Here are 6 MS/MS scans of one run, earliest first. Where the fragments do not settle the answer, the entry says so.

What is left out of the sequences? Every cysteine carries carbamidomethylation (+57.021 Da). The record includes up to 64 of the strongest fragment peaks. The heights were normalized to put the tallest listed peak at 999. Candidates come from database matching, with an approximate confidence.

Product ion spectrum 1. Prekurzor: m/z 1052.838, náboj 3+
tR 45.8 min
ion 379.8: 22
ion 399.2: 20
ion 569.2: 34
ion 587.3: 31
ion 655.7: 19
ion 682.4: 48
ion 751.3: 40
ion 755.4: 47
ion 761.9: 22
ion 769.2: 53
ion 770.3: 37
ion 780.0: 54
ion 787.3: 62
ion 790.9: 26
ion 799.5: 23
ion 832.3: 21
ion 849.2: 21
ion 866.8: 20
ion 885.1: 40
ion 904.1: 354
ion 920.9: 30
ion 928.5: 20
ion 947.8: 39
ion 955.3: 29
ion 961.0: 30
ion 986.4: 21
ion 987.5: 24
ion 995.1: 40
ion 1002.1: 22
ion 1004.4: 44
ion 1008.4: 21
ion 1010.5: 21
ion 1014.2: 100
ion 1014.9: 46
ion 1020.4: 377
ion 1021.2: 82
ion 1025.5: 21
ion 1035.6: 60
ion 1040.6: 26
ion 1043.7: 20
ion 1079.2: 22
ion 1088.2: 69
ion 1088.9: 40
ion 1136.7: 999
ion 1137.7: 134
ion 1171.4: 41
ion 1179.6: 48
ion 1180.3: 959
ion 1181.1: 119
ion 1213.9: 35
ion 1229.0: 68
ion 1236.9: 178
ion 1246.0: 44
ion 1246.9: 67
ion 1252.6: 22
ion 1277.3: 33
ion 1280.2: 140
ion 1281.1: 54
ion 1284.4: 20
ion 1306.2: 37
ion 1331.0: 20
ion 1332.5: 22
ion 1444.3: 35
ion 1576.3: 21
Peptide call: TVS[Phospho]ETSLSPAPSLPEAAQRPEEPVPEAMR (70%) / T[Phospho]VSETSLSPAPSLPEAAQRPEEPVPEAMR (25%)
Peak identities (best match):
ion 379.8: 22 <n/a>
ion 399.2: 20 <b4-H3PO4>
ion 569.2: 34 <n/a>
ion 587.3: 31 <b6-H3PO4>
ion 655.7: 19 <n/a>
ion 682.4: 48 <n/a>
ion 751.3: 40 <n/a>
ion 755.4: 47 <y13^2+>
ion 761.9: 22 <n/a>
ion 769.2: 53 <n/a>
ion 770.3: 37 <n/a>
ion 780.0: 54 <n/a>
ion 787.3: 62 <n/a>
ion 790.9: 26 <y14^2+>
ion 799.5: 23 <y7>
ion 832.3: 21 <n/a>
ion 849.2: 21 <n/a>
ion 866.8: 20 <n/a>
ion 885.1: 40 <n/a>
ion 904.1: 354 <y16^2+>
ion 920.9: 30 <n/a>
ion 928.5: 20 <y8>
ion 947.8: 39 <n/a>
ion 955.3: 29 <n/a>
ion 961.0: 30 <n/a>
ion 986.4: 21 <n/a>
ion 987.5: 24 <n/a>
ion 995.1: 40 <n/a>
ion 1002.1: 22 <n/a>
ion 1004.4: 44 <n/a>
ion 1008.4: 21 <n/a>
ion 1010.5: 21 <n/a>
ion 1014.2: 100 <n/a>
ion 1014.9: 46 <n/a>
ion 1020.4: 377 <precursor-H3PO4^3+>
ion 1021.2: 82 <n/a>
ion 1025.5: 21 <n/a>
ion 1035.6: 60 <n/a>
ion 1040.6: 26 <y9-NH3>
ion 1043.7: 20 <n/a>
ion 1079.2: 22 <n/a>
ion 1088.2: 69 <y20^2+>
ion 1088.9: 40 <n/a>
ion 1136.7: 999 <y21^2+>
ion 1137.7: 134 <n/a>
ion 1171.4: 41 <n/a>
ion 1179.6: 48 <n/a>
ion 1180.3: 959 <y22^2+>
ion 1181.1: 119 <n/a>
ion 1213.9: 35 <n/a>
ion 1229.0: 68 <n/a>
ion 1236.9: 178 <y23^2+>
ion 1246.0: 44 <n/a>
ion 1246.9: 67 <n/a>
ion 1252.6: 22 <b13-H3PO4>
ion 1277.3: 33 <b25-H3PO4^2+>
ion 1280.2: 140 <y24^2+>
ion 1281.1: 54 <n/a>
ion 1284.4: 20 <n/a>
ion 1306.2: 37 <n/a>
ion 1331.0: 20 <n/a>
ion 1332.5: 22 <b13-H2O>
ion 1444.3: 35 <n/a>
ion 1576.3: 21 <n/a>

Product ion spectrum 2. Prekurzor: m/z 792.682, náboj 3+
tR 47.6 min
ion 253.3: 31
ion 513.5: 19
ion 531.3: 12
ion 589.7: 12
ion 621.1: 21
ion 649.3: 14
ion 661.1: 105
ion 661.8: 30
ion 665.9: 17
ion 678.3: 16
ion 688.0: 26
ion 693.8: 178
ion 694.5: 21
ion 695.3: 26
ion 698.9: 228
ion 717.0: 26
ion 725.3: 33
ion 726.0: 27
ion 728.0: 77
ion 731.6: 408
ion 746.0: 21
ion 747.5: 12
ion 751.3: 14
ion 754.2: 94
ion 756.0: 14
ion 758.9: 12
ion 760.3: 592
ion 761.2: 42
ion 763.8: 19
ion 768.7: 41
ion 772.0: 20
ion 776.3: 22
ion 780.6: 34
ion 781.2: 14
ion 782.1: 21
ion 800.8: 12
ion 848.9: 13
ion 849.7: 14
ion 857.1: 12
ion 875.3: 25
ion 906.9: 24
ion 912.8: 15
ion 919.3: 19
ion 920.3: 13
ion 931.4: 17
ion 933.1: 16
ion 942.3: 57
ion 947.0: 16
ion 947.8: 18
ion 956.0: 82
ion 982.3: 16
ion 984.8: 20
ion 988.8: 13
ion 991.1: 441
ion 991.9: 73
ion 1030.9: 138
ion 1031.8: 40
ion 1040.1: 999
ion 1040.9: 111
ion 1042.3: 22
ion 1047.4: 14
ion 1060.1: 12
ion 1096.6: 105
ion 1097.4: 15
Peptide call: IALPAPRGS[Phospho]GTAS[Phospho]DDEFENLR (55%) / IALPAPRGSGT[Phospho]AS[Phospho]DDEFENLR (25%) / IALPAPRGS[Phospho]GT[Phospho]ASDDEFENLR (15%)
Peak identities (best match):
ion 253.3: 31 <n/a>
ion 513.5: 19 <n/a>
ion 531.3: 12 <n/a>
ion 589.7: 12 <n/a>
ion 621.1: 21 <n/a>
ion 649.3: 14 <n/a>
ion 661.1: 105 <n/a>
ion 661.8: 30 <n/a>
ion 665.9: 17 <n/a>
ion 678.3: 16 <n/a>
ion 688.0: 26 <n/a>
ion 693.8: 178 <y18^3+>
ion 694.5: 21 <n/a>
ion 695.3: 26 <n/a>
ion 698.9: 228 <y19-H3PO4^3+>
ion 717.0: 26 <n/a>
ion 725.3: 33 <n/a>
ion 726.0: 27 <n/a>
ion 728.0: 77 <b14^2+>
ion 731.6: 408 <y19^3+>
ion 746.0: 21 <n/a>
ion 747.5: 12 <n/a>
ion 751.3: 14 <n/a>
ion 754.2: 94 <n/a>
ion 756.0: 14 <n/a>
ion 758.9: 12 <n/a>
ion 760.3: 592 <precursor-H3PO4^3+>
ion 761.2: 42 <n/a>
ion 763.8: 19 <n/a>
ion 768.7: 41 <n/a>
ion 772.0: 20 <n/a>
ion 776.3: 22 <n/a>
ion 780.6: 34 <y14-H3PO4^2+>
ion 781.2: 14 <n/a>
ion 782.1: 21 <n/a>
ion 800.8: 12 <n/a>
ion 848.9: 13 <n/a>
ion 849.7: 14 <n/a>
ion 857.1: 12 <n/a>
ion 875.3: 25 <n/a>
ion 906.9: 24 <y16-H3PO4^2+>
ion 912.8: 15 <n/a>
ion 919.3: 19 <n/a>
ion 920.3: 13 <n/a>
ion 931.4: 17 <n/a>
ion 933.1: 16 <n/a>
ion 942.3: 57 <y17-H3PO4^2+>
ion 947.0: 16 <n/a>
ion 947.8: 18 <n/a>
ion 956.0: 82 <y16^2+>
ion 982.3: 16 <n/a>
ion 984.8: 20 <n/a>
ion 988.8: 13 <n/a>
ion 991.1: 441 <y18-H3PO4^2+ or y17^2+>
ion 991.9: 73 <n/a>
ion 1030.9: 138 <y18-H2O^2+>
ion 1031.8: 40 <n/a>
ion 1040.1: 999 <y18^2+>
ion 1040.9: 111 <n/a>
ion 1042.3: 22 <n/a>
ion 1047.4: 14 <n/a>
ion 1060.1: 12 <n/a>
ion 1096.6: 105 <y19^2+>
ion 1097.4: 15 <n/a>

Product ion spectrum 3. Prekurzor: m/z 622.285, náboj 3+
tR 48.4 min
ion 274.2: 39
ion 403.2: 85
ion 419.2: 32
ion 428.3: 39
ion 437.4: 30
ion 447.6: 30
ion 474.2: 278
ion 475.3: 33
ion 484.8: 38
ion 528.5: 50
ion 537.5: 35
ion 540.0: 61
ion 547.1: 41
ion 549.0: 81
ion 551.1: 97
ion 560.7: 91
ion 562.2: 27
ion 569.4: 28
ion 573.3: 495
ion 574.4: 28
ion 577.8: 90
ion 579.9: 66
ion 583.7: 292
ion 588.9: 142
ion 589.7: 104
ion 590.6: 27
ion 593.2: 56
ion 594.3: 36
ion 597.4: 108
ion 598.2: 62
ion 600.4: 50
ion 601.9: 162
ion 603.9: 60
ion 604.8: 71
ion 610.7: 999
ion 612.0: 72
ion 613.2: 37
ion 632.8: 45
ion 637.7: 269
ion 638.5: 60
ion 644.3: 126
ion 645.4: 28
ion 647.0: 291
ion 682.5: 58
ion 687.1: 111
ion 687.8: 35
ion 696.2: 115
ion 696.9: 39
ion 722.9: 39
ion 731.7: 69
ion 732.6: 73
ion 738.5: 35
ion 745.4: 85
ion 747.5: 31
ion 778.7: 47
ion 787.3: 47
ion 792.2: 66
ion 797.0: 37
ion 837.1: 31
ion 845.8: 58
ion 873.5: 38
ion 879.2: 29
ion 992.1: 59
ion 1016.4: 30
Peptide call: KS[Phospho]S[Phospho]SLESLQTAVAEVR (35%) / KS[Phospho]SS[Phospho]LESLQTAVAEVR (25%) / KSS[Phospho]S[Phospho]LESLQTAVAEVR (20%) / KSSS[Phospho]LES[Phospho]LQTAVAEVR (5%)
Peak identities (best match):
ion 274.2: 39 <y2>
ion 403.2: 85 <y3>
ion 419.2: 32 <n/a>
ion 428.3: 39 <n/a>
ion 437.4: 30 <y8^2+>
ion 447.6: 30 <b8-H3PO4^2+>
ion 474.2: 278 <y4>
ion 475.3: 33 <y4 isotope>
ion 484.8: 38 <n/a>
ion 528.5: 50 <n/a>
ion 537.5: 35 <n/a>
ion 540.0: 61 <n/a>
ion 547.1: 41 <n/a>
ion 549.0: 81 <n/a>
ion 551.1: 97 <n/a>
ion 560.7: 91 <b9^2+>
ion 562.2: 27 <b10-H3PO4^2+>
ion 569.4: 28 <n/a>
ion 573.3: 495 <y5>
ion 574.4: 28 <y5 isotope>
ion 577.8: 90 <n/a>
ion 579.9: 66 <n/a>
ion 583.7: 292 <n/a>
ion 588.9: 142 <n/a>
ion 589.7: 104 <n/a>
ion 590.6: 27 <n/a>
ion 593.2: 56 <n/a>
ion 594.3: 36 <n/a>
ion 597.4: 108 <n/a>
ion 598.2: 62 <n/a>
ion 600.4: 50 <n/a>
ion 601.9: 162 <y11^2+>
ion 603.9: 60 <n/a>
ion 604.8: 71 <n/a>
ion 610.7: 999 <b10^2+>
ion 612.0: 72 <n/a>
ion 613.2: 37 <n/a>
ion 632.8: 45 <n/a>
ion 637.7: 269 <b11-H2O^2+>
ion 638.5: 60 <n/a>
ion 644.3: 126 <y6>
ion 645.4: 28 <y6 isotope>
ion 647.0: 291 <b11^2+>
ion 682.5: 58 <n/a>
ion 687.1: 111 <n/a>
ion 687.8: 35 <n/a>
ion 696.2: 115 <b12^2+>
ion 696.9: 39 <n/a>
ion 722.9: 39 <n/a>
ion 731.7: 69 <n/a>
ion 732.6: 73 <n/a>
ion 738.5: 35 <n/a>
ion 745.4: 85 <y7>
ion 747.5: 31 <b14-H3PO4^2+>
ion 778.7: 47 <n/a>
ion 787.3: 47 <n/a>
ion 792.2: 66 <b6>
ion 797.0: 37 <b15-H3PO4^2+>
ion 837.1: 31 <n/a>
ion 845.8: 58 <b15^2+>
ion 873.5: 38 <y8>
ion 879.2: 29 <b7>
ion 992.1: 59 <n/a>
ion 1016.4: 30 <n/a>

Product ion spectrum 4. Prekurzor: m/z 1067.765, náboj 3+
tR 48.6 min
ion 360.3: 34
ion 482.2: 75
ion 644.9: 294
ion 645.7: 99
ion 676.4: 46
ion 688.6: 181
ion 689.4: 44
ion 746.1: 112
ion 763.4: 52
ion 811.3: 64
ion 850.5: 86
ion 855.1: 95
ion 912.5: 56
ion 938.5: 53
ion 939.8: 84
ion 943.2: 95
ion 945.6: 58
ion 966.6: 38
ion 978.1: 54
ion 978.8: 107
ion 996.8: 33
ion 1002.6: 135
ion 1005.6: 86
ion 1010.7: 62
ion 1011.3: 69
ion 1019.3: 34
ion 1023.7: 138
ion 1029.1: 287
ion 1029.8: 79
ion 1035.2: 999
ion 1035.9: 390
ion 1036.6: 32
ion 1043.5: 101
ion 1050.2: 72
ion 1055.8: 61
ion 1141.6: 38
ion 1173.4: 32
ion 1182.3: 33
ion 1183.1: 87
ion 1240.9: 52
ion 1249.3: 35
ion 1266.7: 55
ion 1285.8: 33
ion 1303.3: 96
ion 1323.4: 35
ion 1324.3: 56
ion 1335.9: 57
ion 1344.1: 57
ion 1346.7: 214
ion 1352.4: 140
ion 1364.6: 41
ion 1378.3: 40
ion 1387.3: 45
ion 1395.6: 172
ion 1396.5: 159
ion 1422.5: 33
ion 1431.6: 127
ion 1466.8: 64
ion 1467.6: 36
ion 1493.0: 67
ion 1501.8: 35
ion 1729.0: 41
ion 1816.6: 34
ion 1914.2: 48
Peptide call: GLVAASGS[Phospho]DS[Phospho]EDEDSMDSPLDLSSSAASGKR (85%) / GLVAAS[Phospho]GSDS[Phospho]EDEDSMDSPLDLSSSAASGKR (10%)
Peak identities (best match):
ion 360.3: 34 <y3>
ion 482.2: 75 <n/a>
ion 644.9: 294 <y13^2+>
ion 645.7: 99 <n/a>
ion 676.4: 46 <y7>
ion 688.6: 181 <y14^2+>
ion 689.4: 44 <n/a>
ion 746.1: 112 <y15^2+>
ion 763.4: 52 <y8>
ion 811.3: 64 <y16^2+>
ion 850.5: 86 <y9>
ion 855.1: 95 <y17^2+>
ion 912.5: 56 <y18^2+>
ion 938.5: 53 <n/a>
ion 939.8: 84 <n/a>
ion 943.2: 95 <n/a>
ion 945.6: 58 <n/a>
ion 966.6: 38 <n/a>
ion 978.1: 54 <n/a>
ion 978.8: 107 <n/a>
ion 996.8: 33 <n/a>
ion 1002.6: 135 <n/a>
ion 1005.6: 86 <n/a>
ion 1010.7: 62 <n/a>
ion 1011.3: 69 <y29^3+>
ion 1019.3: 34 <n/a>
ion 1023.7: 138 <n/a>
ion 1029.1: 287 <n/a>
ion 1029.8: 79 <n/a>
ion 1035.2: 999 <precursor-H3PO4^3+>
ion 1035.9: 390 <n/a>
ion 1036.6: 32 <n/a>
ion 1043.5: 101 <n/a>
ion 1050.2: 72 <n/a>
ion 1055.8: 61 <n/a>
ion 1141.6: 38 <n/a>
ion 1173.4: 32 <n/a>
ion 1182.3: 33 <y22^2+>
ion 1183.1: 87 <n/a>
ion 1240.9: 52 <n/a>
ion 1249.3: 35 <b12>
ion 1266.7: 55 <n/a>
ion 1285.8: 33 <n/a>
ion 1303.3: 96 <y25-H3PO4^2+>
ion 1323.4: 35 <y24^2+>
ion 1324.3: 56 <n/a>
ion 1335.9: 57 <n/a>
ion 1344.1: 57 <n/a>
ion 1346.7: 214 <y26-H3PO4^2+>
ion 1352.4: 140 <y25^2+>
ion 1364.6: 41 <n/a>
ion 1378.3: 40 <n/a>
ion 1387.3: 45 <n/a>
ion 1395.6: 172 <y26^2+ or b14-H3PO4>
ion 1396.5: 159 <n/a>
ion 1422.5: 33 <n/a>
ion 1431.6: 127 <n/a>
ion 1466.8: 64 <y28^2+>
ion 1467.6: 36 <n/a>
ion 1493.0: 67 <n/a>
ion 1501.8: 35 <n/a>
ion 1729.0: 41 <n/a>
ion 1816.6: 34 <n/a>
ion 1914.2: 48 <n/a>

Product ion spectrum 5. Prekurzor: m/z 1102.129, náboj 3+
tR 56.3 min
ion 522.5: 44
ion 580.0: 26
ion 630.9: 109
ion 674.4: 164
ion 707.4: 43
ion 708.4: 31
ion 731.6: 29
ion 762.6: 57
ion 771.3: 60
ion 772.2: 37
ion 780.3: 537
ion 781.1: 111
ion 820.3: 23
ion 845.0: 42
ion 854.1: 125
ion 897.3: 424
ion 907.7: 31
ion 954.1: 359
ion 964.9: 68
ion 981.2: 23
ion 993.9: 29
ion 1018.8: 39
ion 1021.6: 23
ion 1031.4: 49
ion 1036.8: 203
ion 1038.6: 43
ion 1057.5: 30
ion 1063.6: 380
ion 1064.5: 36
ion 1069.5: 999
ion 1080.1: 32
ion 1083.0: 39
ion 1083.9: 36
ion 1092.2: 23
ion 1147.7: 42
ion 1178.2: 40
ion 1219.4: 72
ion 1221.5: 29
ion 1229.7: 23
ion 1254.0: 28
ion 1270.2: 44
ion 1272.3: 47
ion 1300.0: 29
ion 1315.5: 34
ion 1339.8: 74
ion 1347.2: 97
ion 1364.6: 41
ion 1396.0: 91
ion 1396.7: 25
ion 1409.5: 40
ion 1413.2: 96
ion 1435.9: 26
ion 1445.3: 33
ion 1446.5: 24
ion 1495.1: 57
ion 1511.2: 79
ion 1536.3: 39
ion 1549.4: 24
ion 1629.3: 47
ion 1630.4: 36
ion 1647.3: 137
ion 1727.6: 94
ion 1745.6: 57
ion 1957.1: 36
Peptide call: GGEATWS[Phospho]GS[Phospho]EFEISFPDSPGAQAQADHLPR (70%) / GGEAT[Phospho]WSGS[Phospho]EFEISFPDSPGAQAQADHLPR (15%) / GGEAT[Phospho]WS[Phospho]GSEFEISFPDSPGAQAQADHLPR (5%)
Peak identities (best match):
ion 522.5: 44 <n/a>
ion 580.0: 26 <n/a>
ion 630.9: 109 <y12^2+>
ion 674.4: 164 <y13^2+>
ion 707.4: 43 <n/a>
ion 708.4: 31 <n/a>
ion 731.6: 29 <n/a>
ion 762.6: 57 <n/a>
ion 771.3: 60 <n/a>
ion 772.2: 37 <n/a>
ion 780.3: 537 <y15^2+>
ion 781.1: 111 <n/a>
ion 820.3: 23 <n/a>
ion 845.0: 42 <n/a>
ion 854.1: 125 <y16^2+>
ion 897.3: 424 <y17^2+>
ion 907.7: 31 <n/a>
ion 954.1: 359 <y18^2+>
ion 964.9: 68 <n/a>
ion 981.2: 23 <n/a>
ion 993.9: 29 <n/a>
ion 1018.8: 39 <n/a>
ion 1021.6: 23 <n/a>
ion 1031.4: 49 <n/a>
ion 1036.8: 203 <n/a>
ion 1038.6: 43 <n/a>
ion 1057.5: 30 <n/a>
ion 1063.6: 380 <n/a>
ion 1064.5: 36 <n/a>
ion 1069.5: 999 <precursor-H3PO4^3+>
ion 1080.1: 32 <n/a>
ion 1083.0: 39 <n/a>
ion 1083.9: 36 <n/a>
ion 1092.2: 23 <n/a>
ion 1147.7: 42 <n/a>
ion 1178.2: 40 <n/a>
ion 1219.4: 72 <y23-H3PO4^2+>
ion 1221.5: 29 <n/a>
ion 1229.7: 23 <n/a>
ion 1254.0: 28 <n/a>
ion 1270.2: 44 <n/a>
ion 1272.3: 47 <n/a>
ion 1300.0: 29 <n/a>
ion 1315.5: 34 <n/a>
ion 1339.8: 74 <n/a>
ion 1347.2: 97 <y13>
ion 1364.6: 41 <n/a>
ion 1396.0: 91 <y25-H3PO4^2+>
ion 1396.7: 25 <n/a>
ion 1409.5: 40 <n/a>
ion 1413.2: 96 <b13-H3PO4>
ion 1435.9: 26 <n/a>
ion 1445.3: 33 <n/a>
ion 1446.5: 24 <n/a>
ion 1495.1: 57 <n/a>
ion 1511.2: 79 <b13>
ion 1536.3: 39 <n/a>
ion 1549.4: 24 <n/a>
ion 1629.3: 47 <n/a>
ion 1630.4: 36 <n/a>
ion 1647.3: 137 <b15-H3PO4>
ion 1727.6: 94 <n/a>
ion 1745.6: 57 <n/a>
ion 1957.1: 36 <n/a>

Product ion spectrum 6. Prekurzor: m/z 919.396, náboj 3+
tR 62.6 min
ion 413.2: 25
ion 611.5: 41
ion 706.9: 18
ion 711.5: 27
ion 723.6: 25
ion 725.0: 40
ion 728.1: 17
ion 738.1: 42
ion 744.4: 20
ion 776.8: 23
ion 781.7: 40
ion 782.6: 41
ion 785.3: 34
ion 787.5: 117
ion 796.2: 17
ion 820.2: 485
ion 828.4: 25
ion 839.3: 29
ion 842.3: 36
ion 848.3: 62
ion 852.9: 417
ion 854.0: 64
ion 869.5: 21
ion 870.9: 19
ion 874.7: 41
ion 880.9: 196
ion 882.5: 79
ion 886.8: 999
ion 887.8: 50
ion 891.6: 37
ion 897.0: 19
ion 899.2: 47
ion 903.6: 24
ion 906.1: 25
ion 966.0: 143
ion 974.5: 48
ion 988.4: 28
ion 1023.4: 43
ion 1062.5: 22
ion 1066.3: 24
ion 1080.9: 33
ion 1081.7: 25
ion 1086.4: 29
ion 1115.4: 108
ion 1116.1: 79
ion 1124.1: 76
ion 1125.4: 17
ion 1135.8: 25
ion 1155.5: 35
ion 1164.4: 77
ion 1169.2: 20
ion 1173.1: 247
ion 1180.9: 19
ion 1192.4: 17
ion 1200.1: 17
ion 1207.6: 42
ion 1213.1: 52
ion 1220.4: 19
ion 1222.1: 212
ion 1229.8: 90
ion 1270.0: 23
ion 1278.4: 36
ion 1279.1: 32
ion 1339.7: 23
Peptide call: SLLDS[Phospho]DDS[Phospho]SDLLDFALSASRPESR (85%) / SLLDS[Phospho]DDSS[Phospho]DLLDFALSASRPESR (10%)
Peak identities (best match):
ion 413.2: 25 <n/a>
ion 611.5: 41 <n/a>
ion 706.9: 18 <n/a>
ion 711.5: 27 <n/a>
ion 723.6: 25 <n/a>
ion 725.0: 40 <y13^2+>
ion 728.1: 17 <n/a>
ion 738.1: 42 <n/a>
ion 744.4: 20 <n/a>
ion 776.8: 23 <n/a>
ion 781.7: 40 <y14^2+>
ion 782.6: 41 <n/a>
ion 785.3: 34 <n/a>
ion 787.5: 117 <n/a>
ion 796.2: 17 <n/a>
ion 820.2: 485 <y22-H3PO4^3+>
ion 828.4: 25 <n/a>
ion 839.3: 29 <n/a>
ion 842.3: 36 <b14^2+>
ion 848.3: 62 <n/a>
ion 852.9: 417 <y22^3+>
ion 854.0: 64 <n/a>
ion 869.5: 21 <n/a>
ion 870.9: 19 <n/a>
ion 874.7: 41 <n/a>
ion 880.9: 196 <n/a>
ion 882.5: 79 <y16^2+>
ion 886.8: 999 <precursor-H3PO4^3+>
ion 887.8: 50 <n/a>
ion 891.6: 37 <n/a>
ion 897.0: 19 <n/a>
ion 899.2: 47 <n/a>
ion 903.6: 24 <n/a>
ion 906.1: 25 <n/a>
ion 966.0: 143 <y17^2+>
ion 974.5: 48 <y18-H3PO4^2+>
ion 988.4: 28 <n/a>
ion 1023.4: 43 <y18^2+>
ion 1062.5: 22 <n/a>
ion 1066.3: 24 <n/a>
ion 1080.9: 33 <y19^2+>
ion 1081.7: 25 <n/a>
ion 1086.4: 29 <n/a>
ion 1115.4: 108 <y20-H3PO4^2+>
ion 1116.1: 79 <n/a>
ion 1124.1: 76 <n/a>
ion 1125.4: 17 <n/a>
ion 1135.8: 25 <n/a>
ion 1155.5: 35 <n/a>
ion 1164.4: 77 <y20^2+>
ion 1169.2: 20 <n/a>
ion 1173.1: 247 <y21-H3PO4^2+>
ion 1180.9: 19 <n/a>
ion 1192.4: 17 <n/a>
ion 1200.1: 17 <n/a>
ion 1207.6: 42 <n/a>
ion 1213.1: 52 <n/a>
ion 1220.4: 19 <n/a>
ion 1222.1: 212 <y21^2+>
ion 1229.8: 90 <y22-H3PO4^2+>
ion 1270.0: 23 <n/a>
ion 1278.4: 36 <y22^2+>
ion 1279.1: 32 <n/a>
ion 1339.7: 23 <n/a>

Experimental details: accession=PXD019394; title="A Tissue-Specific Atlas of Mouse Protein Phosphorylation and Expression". This one is from Mus musculus. Tissue protein extracts separated by SDS-PAGE (65 µg), gel slices digested in-gel with trypsin; phosphopeptides enriched by SCX fractionation and IMAC; LC-MS/MS on LTQ-Velos-Orbitrap. Recorded for this sample: run type: fraction series; material: testis; extract: phosphopeptides, SCX-IMAC enrichment; fraction: 5. enzyme=trypsin. For these spectra the fragmentation method was CID. Low-resolution MS/MS; allow 0.5 m/z on fragment masses.